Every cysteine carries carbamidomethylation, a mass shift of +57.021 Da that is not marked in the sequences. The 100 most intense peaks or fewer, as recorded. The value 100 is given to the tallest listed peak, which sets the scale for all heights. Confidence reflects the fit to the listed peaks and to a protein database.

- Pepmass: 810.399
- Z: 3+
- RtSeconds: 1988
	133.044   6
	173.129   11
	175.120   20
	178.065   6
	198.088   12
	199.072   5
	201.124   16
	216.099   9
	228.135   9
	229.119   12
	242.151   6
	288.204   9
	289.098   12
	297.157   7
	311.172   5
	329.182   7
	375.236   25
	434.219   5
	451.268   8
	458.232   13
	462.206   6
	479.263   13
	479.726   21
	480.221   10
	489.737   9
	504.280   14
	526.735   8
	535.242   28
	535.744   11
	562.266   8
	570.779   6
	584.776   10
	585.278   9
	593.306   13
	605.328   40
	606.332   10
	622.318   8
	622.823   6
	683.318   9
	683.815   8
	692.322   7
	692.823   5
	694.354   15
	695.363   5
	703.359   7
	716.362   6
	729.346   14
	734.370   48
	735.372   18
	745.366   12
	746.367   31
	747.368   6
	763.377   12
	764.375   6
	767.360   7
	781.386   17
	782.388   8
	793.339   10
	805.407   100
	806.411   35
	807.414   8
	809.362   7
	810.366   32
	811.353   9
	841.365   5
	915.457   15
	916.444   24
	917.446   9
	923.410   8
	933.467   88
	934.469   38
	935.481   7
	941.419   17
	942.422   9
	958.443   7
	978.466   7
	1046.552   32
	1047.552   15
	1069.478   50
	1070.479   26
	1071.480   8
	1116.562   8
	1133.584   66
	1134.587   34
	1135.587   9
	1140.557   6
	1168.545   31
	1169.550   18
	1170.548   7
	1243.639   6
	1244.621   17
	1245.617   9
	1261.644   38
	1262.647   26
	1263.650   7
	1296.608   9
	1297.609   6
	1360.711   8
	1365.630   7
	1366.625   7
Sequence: VELHNTSCQVQSLQAETESLR
Match probability: 0.99
Runners-up: none close
Mods: only the fixed ones
Elemental formula: C99H165N31O38S
Taxon: Homo sapiens
Stretches of unproven order: V1-E2, L3-H4
Fragment annotation:
- 805.407: y7
- 933.467: y8
- 1133.584: y10
- 1069.478: b9
- 734.370: y6
- 605.328: y5
- 934.469: y8 isotope
- 1261.644: y11
- 806.411: y7 isotope
- 1134.587: y10 isotope
- 1046.552: y9
- 1168.545: b10
- 535.242: b9++
- 1262.647: y11 isotope
- 1070.479: b9 isotope
- 375.236: y3
- 916.444: y8-NH3
- 175.120: y1
- 1169.550: b10 isotope
- 735.372: y6 isotope
- 941.419: b8
- 781.386: b7
- 1244.621: y11-NH3
- 201.124: a2
- 915.457: y8-H2O
- 694.354: b6
- 1047.552: y9 isotope
- 504.280: y4
- 458.232: y8-H2O++
- 593.306: b5
- 479.263: b4
- 198.088: internal-NT-H2O
- 289.098: internal-CQ
- 763.377: b7-H2O
- 229.119: b2
- 535.744: b9++ isotope
- 606.332: y5 isotope
- 584.776: b10++
- 228.135: internal-QV
- 288.204: y2
- 917.446: y8-NH3 isotope
- 942.422: b8 isotope
- 683.318: b12-H2O++
- 1245.617: y11-NH3 isotope
- 1296.608: b11
- 585.278: b10++ isotope
- 1135.587: y10 2nd isotope
- 216.099: internal-NT
- 1071.480: b9 2nd isotope
- 622.318: y11-H2O++
- 807.414: y7 2nd isotope
- 1116.562: y10-NH3
- 782.388: b7 isotope
- 683.815: b12-H2O++ isotope
- 923.410: b8-H2O
- 451.268: a4
- 1360.711: y12
- 692.322: b12++
- 1170.548: b10 2nd isotope
- 1263.650: y11 2nd isotope
- 1365.630: b12-H2O
- 297.157: b5++
- 329.182: internal-QSL
- 1366.625: b12-H2O isotope
- 935.481: y8 2nd isotope
- 1243.639: y11-H2O
- 133.044: imm. C(cam)
- 1140.557: a10
- 764.375: b7-H2O isotope
- 1297.609: b11 isotope
- 716.362: y6-H2O
- 242.151: internal-LQ
- 462.206: b8-H2O++
- 622.823: y11-H2O++ isotope
- 695.363: b6 isotope
- 311.172: internal-QSL-H2O
- 692.823: b12++ isotope

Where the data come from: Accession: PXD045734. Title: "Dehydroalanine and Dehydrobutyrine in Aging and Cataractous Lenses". This sample is of Homo sapiens origin. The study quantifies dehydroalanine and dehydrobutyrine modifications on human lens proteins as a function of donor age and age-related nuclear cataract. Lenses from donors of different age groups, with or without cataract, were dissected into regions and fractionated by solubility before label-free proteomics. Digested with trypsin. Spectra were acquired by HCD fragmentation; the instrument was Q Exactive.